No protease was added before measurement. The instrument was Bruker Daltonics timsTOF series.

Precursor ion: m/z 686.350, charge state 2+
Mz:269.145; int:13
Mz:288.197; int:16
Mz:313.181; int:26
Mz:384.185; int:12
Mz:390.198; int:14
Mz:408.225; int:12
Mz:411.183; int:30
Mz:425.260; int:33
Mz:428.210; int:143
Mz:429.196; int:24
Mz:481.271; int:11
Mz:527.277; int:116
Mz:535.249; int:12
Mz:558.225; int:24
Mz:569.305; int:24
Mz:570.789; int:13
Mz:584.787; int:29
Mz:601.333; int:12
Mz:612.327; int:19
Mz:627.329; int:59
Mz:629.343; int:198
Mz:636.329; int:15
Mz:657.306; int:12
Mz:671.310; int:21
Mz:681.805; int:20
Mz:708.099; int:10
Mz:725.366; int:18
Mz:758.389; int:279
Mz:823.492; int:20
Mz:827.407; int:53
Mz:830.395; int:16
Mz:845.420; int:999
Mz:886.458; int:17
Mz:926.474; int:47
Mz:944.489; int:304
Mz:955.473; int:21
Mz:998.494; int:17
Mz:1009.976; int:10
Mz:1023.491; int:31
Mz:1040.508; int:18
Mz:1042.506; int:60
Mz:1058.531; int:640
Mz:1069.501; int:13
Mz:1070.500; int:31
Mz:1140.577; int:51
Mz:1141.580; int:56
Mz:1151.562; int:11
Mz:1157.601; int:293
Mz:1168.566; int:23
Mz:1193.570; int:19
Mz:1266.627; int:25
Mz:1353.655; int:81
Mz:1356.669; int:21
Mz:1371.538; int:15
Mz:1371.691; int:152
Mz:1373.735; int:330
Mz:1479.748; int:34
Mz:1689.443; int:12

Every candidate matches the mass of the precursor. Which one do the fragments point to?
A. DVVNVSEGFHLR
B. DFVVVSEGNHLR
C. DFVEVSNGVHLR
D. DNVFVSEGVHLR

Choose A, DVVNVSEGFHLR.

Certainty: 99%
Interpreted peaks: 845.420: y7 | 1058.531: y9 | 944.489: y8 | 1157.601: y10 | 758.389: y6 | 629.343: y5 | 1371.691: prec | 428.210: b4 | 527.277: b5 | 1141.580: y10-NH3 M+1 | 827.407: y7-H2O | 1140.577: y10-NH3 | 926.474: y8-H2O | 425.260: y3 | 411.183: b4-NH3 | 313.181: int(VVN) | 612.327: y5-NH3 | 1040.508: y9-H2O | 288.197: y2 | 570.789: y10-NH3^2 | 408.225: y3-NH3